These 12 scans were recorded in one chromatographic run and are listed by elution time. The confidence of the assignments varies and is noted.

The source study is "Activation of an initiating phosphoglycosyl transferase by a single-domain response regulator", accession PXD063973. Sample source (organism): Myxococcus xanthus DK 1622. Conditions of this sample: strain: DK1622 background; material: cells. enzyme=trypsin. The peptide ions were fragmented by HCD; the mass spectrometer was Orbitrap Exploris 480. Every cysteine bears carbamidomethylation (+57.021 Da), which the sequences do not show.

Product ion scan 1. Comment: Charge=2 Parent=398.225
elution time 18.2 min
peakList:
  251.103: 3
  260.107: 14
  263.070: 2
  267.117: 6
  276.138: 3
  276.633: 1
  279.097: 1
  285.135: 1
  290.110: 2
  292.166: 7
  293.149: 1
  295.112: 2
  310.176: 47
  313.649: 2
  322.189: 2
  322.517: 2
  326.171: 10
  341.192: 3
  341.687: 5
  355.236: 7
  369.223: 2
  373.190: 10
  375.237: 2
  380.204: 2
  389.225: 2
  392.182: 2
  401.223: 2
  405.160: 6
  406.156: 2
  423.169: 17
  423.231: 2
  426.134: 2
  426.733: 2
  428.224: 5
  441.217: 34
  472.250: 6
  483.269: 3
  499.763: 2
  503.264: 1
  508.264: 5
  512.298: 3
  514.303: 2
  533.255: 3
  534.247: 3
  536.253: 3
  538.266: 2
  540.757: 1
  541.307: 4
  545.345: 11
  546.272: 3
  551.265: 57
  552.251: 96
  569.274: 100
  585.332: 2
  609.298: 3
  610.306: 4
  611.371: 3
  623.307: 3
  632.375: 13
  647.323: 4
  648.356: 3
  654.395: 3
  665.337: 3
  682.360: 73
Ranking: unidentified
Precursor neutral mass: 794.435 Da

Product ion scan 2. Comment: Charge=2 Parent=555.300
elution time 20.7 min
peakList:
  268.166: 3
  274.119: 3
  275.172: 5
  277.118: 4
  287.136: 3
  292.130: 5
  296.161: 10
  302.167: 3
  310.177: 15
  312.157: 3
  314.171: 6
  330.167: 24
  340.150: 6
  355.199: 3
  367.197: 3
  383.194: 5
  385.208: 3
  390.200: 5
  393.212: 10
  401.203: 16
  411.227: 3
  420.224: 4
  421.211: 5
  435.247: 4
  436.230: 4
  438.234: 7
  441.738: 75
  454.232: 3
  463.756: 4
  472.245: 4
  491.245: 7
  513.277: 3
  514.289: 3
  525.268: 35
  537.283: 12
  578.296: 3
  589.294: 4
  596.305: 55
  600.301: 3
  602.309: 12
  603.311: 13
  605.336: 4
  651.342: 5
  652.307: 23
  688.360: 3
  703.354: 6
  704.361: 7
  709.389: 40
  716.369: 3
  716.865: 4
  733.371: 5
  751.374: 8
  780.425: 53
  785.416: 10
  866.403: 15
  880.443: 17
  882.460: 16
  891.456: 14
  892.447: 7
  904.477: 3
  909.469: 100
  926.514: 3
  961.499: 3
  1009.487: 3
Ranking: unidentified
Precursor neutral mass: 1108.585 Da

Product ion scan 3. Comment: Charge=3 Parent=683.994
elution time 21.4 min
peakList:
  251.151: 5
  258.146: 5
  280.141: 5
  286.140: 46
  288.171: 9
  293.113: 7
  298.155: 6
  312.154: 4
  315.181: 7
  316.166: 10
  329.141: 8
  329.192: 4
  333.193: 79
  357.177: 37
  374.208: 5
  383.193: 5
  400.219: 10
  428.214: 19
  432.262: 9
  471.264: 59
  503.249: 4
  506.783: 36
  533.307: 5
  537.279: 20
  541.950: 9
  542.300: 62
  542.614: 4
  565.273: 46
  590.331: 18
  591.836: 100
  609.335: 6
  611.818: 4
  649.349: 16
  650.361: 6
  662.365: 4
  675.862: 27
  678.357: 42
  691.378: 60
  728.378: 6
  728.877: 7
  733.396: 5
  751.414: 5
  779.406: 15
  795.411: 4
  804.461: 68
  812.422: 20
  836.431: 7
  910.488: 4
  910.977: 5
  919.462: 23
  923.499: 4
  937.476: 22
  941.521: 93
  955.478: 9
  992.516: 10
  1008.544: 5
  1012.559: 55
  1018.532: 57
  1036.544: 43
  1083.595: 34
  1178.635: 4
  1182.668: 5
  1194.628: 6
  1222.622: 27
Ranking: not identified
Precursor neutral mass: 2048.960 Da
Part of the spectrum fits: ADVAAHITGTVWK [z=2] - b3+ 286.140, y2+ 333.193, b4+ 357.177, b5+ 428.214, y3+ 432.262, y4+ 533.307, b6+ 565.273, y5+ 590.331, b7+ 678.357, y6+ 691.378, b8+ 779.406, y7+ 804.461, b9+ 836.431, b10+ 937.476, y8+ 941.521, y9+ 1012.559, b11+ 1036.544, y10+ 1083.595, y11+ 1182.668, b12+ 1222.622

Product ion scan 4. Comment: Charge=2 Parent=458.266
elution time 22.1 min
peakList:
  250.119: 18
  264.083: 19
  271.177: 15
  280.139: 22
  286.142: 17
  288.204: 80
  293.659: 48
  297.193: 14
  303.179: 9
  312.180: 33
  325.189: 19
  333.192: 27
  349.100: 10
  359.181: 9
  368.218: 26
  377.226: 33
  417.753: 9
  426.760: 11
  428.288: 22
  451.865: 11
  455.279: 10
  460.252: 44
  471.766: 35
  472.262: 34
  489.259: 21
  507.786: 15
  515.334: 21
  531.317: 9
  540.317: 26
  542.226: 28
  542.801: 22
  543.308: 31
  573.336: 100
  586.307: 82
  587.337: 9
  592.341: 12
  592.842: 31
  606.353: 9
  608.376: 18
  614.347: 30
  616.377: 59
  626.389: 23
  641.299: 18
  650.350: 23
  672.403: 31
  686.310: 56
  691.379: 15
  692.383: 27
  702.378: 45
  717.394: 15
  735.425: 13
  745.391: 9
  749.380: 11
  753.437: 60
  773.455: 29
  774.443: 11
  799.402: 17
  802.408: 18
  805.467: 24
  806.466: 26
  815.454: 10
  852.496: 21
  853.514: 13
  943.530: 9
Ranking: {"AATVLGDLR": "90%"}
Modified residues: none
Theoretical neutral mass: 914.5185 Da
Explained intensity: 20%
Precursor neutral mass: 914.517 Da
Assigned peaks:
ion	m/z
y2-NH3+	271.177
y2+	288.204
b4-H2O+	325.189
y4+	460.252
y5+	573.336
y6+	672.403
y7+	773.455

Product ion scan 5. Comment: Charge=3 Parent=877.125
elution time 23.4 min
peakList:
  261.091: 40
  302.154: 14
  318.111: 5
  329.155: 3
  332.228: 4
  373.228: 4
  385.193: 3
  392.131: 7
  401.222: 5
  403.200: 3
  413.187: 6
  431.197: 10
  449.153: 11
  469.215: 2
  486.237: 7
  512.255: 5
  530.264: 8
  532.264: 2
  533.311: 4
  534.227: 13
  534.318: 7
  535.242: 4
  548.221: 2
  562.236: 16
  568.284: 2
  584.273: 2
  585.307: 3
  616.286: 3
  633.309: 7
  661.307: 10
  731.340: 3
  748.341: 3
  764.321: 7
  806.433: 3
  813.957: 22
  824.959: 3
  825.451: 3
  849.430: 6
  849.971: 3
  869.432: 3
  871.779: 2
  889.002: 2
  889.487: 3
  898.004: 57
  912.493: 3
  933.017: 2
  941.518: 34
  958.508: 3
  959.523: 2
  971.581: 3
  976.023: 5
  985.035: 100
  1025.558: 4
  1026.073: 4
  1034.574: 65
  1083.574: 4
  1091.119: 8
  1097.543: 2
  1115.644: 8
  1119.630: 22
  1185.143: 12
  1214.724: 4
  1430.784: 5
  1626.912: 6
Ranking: no peptide assigned
Precursor neutral mass: 2628.353 Da

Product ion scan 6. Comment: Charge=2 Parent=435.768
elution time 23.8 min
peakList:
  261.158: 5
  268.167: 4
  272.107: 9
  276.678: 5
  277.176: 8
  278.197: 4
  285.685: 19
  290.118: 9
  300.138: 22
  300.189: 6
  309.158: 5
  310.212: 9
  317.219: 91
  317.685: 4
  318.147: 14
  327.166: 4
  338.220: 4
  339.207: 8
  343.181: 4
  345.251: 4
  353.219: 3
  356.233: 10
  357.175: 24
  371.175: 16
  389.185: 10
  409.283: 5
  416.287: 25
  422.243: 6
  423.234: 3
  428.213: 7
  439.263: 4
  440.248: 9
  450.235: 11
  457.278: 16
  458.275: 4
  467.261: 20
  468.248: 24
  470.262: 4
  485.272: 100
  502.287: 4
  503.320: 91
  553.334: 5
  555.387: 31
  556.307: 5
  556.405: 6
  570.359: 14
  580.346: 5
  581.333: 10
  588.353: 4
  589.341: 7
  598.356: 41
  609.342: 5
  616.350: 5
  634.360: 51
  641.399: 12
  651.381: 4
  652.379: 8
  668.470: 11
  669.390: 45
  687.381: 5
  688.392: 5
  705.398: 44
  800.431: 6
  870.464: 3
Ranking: {"SDLPLVVK": "35%", "other": "65%"}
Precursor neutral mass: 869.521 Da
Assigned peaks:
ion	m/z
y5++	278.197
y3+	345.251
y5+	555.387
y6+	668.470
Another precursor seems to contribute: KLNEIAMSVIGK [z=3] - y3+ 317.219, y4+ 416.287, b4+ 485.272, y5+ 503.320, b5+ 598.356, y6+ 634.360, b6+ 669.390, y7+ 705.398, b7+ 800.431

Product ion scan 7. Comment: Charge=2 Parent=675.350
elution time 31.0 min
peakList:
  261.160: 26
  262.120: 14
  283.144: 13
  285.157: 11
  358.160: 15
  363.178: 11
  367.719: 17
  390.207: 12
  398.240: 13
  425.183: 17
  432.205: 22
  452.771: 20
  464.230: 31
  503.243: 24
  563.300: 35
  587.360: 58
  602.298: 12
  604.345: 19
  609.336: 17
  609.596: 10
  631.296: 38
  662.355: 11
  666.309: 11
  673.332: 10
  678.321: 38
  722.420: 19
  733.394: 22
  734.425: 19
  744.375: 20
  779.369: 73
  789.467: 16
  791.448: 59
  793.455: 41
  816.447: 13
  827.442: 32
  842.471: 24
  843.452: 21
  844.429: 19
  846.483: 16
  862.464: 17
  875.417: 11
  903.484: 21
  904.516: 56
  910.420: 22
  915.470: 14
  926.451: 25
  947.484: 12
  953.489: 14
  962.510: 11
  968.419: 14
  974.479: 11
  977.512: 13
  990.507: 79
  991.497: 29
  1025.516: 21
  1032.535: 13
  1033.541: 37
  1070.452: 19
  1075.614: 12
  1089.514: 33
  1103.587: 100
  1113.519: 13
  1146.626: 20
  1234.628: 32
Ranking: none found
Precursor neutral mass: 1348.685 Da
Part of the spectrum fits: STVLHALACCMTDVTGMR [z=3] - y3+ 363.178, y4+ 464.230, y5+ 563.300, b6+ 609.336, y6+ 678.321, b7+ 722.420, y7+ 779.369, b8+ 793.455, b9+ 953.489, b10+ 1113.519

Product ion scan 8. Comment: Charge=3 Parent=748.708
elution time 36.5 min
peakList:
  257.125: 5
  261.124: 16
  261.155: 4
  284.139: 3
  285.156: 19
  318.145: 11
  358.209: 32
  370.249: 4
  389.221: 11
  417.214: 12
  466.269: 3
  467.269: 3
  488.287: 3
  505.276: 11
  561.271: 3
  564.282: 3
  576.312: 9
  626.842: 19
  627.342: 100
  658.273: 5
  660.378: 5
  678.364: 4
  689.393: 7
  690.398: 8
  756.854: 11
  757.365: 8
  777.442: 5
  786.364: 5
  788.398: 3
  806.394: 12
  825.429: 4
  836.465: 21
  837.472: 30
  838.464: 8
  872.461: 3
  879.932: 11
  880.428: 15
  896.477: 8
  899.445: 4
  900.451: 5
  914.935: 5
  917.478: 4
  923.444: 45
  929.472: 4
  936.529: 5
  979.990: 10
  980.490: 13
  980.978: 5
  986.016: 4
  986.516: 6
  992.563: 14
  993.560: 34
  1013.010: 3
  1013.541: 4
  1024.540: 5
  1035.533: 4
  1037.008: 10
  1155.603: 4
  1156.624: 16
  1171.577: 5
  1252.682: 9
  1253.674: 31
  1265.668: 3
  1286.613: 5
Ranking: unassigned
Precursor neutral mass: 2243.102 Da
Part of the spectrum fits: IEPYGVFLAFPGGK [z=2] - y3+ 261.155, y4+ 358.209, y5+ 505.276, y6+ 576.312, y8+ 836.465

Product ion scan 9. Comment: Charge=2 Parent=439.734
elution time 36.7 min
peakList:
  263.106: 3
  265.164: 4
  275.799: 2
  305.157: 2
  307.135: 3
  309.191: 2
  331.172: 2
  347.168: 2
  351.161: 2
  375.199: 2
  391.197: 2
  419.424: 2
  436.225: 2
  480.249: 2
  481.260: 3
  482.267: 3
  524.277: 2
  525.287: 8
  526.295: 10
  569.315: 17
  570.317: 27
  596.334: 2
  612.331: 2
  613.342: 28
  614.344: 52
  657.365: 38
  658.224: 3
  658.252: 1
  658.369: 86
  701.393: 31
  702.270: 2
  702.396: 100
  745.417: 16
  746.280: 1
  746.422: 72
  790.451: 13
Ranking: unassigned
Precursor neutral mass: 877.453 Da

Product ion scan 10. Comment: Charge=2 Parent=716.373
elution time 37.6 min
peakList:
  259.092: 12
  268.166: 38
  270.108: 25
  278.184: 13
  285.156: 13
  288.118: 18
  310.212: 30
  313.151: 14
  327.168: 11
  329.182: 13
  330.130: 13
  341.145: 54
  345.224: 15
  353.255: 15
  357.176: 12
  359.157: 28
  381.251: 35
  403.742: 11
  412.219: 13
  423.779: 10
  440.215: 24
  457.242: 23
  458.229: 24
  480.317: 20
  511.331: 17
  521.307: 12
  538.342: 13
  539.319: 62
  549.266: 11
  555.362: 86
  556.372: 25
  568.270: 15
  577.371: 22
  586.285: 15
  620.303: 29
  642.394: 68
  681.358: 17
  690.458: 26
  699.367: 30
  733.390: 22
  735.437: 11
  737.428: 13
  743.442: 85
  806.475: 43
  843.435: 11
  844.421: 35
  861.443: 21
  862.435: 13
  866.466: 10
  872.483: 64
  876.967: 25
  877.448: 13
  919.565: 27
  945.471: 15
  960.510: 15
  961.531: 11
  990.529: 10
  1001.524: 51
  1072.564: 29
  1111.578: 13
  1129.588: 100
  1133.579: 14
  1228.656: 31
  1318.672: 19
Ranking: unknown
Precursor neutral mass: 1430.731 Da
Part of the spectrum fits: TGAPIVPVAIVGAEETSPLLGR [z=3] - b4+ 327.168, y3+ 345.224, b6+ 539.319, y5+ 555.362, y6+ 642.394, b8+ 735.437, y7+ 743.442, b9+ 806.475, y8+ 872.483, b10+ 919.565, y9+ 1001.524, y10+ 1072.564, y11+ 1129.588, y12+ 1228.656

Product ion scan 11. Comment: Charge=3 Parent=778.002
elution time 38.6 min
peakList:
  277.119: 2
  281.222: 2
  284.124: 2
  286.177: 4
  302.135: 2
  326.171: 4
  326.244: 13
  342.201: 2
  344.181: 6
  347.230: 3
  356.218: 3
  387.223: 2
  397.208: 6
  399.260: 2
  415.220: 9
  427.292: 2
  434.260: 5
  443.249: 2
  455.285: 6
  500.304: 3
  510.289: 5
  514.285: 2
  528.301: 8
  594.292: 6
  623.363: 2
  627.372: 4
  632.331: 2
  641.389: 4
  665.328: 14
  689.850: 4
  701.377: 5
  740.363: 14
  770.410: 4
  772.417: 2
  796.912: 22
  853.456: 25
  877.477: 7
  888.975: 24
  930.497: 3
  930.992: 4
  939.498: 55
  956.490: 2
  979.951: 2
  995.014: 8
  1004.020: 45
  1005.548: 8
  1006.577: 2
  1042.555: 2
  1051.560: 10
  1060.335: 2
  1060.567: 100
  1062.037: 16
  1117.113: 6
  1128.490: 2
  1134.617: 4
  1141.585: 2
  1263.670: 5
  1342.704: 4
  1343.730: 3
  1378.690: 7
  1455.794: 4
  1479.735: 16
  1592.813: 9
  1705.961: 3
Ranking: unassigned
Precursor neutral mass: 2330.984 Da
Part of the spectrum fits: VILETALLTDEEKVIACSLSK [z=3] - b3+ 326.244, y3+ 347.230, y4+ 434.260, b4+ 455.285, y5+ 594.292, b6+ 627.372, y6+ 665.328, y8+ 877.477, y10+ 1134.617, y11+ 1263.670, y12+ 1378.690, b13+ 1455.794, y13+ 1479.735, y14+ 1592.813

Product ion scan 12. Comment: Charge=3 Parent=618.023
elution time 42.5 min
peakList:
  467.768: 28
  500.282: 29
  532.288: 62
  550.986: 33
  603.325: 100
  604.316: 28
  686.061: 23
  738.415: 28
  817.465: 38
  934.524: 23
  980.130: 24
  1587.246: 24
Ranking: {"LAPVLADLELTLATQAGR": "60%", "other": "40%"}
Precursor neutral mass: 1851.047 Da
Assigned peaks:
ion	m/z
y5+	532.288
y6+	603.325
y8+	817.465